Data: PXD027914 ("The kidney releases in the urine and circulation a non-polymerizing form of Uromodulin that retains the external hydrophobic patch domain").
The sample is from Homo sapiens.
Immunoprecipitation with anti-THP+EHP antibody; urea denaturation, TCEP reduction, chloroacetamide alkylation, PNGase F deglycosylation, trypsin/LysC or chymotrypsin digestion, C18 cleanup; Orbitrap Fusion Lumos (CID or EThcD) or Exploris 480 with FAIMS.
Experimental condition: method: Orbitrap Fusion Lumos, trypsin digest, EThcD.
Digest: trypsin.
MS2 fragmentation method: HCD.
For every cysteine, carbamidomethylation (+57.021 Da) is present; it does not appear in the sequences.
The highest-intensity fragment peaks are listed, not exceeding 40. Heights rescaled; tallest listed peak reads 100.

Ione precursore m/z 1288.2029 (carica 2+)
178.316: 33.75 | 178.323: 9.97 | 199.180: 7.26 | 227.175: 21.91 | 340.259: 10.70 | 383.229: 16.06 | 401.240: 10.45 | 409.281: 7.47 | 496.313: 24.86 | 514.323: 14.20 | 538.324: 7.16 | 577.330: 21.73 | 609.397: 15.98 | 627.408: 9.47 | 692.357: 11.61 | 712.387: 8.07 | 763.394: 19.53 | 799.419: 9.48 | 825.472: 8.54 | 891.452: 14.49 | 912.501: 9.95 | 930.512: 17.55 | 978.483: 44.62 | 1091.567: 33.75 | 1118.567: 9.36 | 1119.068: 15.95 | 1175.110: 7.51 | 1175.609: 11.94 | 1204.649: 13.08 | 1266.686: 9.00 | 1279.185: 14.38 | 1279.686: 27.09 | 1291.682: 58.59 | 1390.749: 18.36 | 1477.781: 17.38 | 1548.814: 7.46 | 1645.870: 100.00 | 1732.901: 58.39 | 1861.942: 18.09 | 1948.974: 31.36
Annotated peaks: a2 199.180; b2 227.175; b3 340.259; internal-LISS 401.240; b4-H2O 409.281; b5-H2O 496.313; b5 514.323; y5 577.330; b6-H2O 609.397; b6 627.408; y6 692.357; y7 763.394; b8-H2O 825.472; y8 891.452; b9-H2O 912.501; b9 930.512; y9 978.483; y10 1091.567; y22++ 1118.567; y22++ isotope 1119.068; y23++ 1175.110; y23++ isotope 1175.609; y11 1204.649; b13-H2O 1266.686; parent-H2O++ 1279.185; parent-NH3++ 1279.686; y12 1291.682; y13 1390.749; y14 1477.781; y15 1548.814; y16 1645.870; y17 1732.901; y18 1861.942; y19 1948.974
Proposed peptides:
  LLISSLSESPASVSILSQADNTSKK: 0.99
PTMs: none; Elemental formula: C110H191N29O41; Mass error: +6.2 ppm; Organism: Homo sapiens; Neutral mass: 2574.391 Da; Order taken from the database: N21-K25